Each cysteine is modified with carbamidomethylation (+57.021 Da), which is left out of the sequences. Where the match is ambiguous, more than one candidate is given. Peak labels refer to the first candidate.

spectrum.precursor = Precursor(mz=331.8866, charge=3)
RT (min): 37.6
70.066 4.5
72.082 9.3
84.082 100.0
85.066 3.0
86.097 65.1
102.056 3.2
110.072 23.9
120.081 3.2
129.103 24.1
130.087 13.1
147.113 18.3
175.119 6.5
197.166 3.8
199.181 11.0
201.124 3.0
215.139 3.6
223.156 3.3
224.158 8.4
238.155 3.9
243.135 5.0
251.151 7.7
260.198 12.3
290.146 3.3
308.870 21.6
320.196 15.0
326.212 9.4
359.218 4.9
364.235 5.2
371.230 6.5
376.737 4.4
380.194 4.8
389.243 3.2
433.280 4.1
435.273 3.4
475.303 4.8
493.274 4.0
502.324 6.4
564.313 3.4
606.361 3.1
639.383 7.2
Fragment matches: 84.082 -> K-NH3 immonium; 86.097 -> L/I immonium; 129.103 -> y1-H2O; 110.072 -> H immonium; 147.113 -> y1; 320.196 -> y5(2+); 130.087 -> y1-NH3; 260.198 -> y2; 326.212 -> precursor-NH3(3+); 251.151 -> int IH; 639.383 -> y5; 371.230 -> y3-H2O; 502.324 -> y4; 364.235 -> int LIH; 243.135 -> int LE; 359.218 -> b6-NH3(2+); 475.303 -> b4-NH3; 380.194 -> int HLE; 376.737 -> y6(2+); 433.280 -> y7(2+); 238.155 -> b4-NH3(2+); 215.139 -> int LE-CO; 223.156 -> int IH-CO; 389.243 -> y3; 102.056 -> E immonium
Match: KLIHLEIK
Posterior probability: 99%
Molecular formula: C47H84N12O11
Theoretical neutral mass: 992.6383 Da
Precursor error: -0.3 ppm
Explained intensity: 80%
Cleavages seen: 7 of 7
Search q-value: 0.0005
Order taken from the database: none

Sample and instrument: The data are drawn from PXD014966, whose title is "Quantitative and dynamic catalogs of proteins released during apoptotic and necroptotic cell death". The sample was sourced from Homo sapiens. Sample conditions: treatment: vehicle (DMSO); time: 7 h; method: label-free. The protease here was trypsin. Fragmentation by HCD.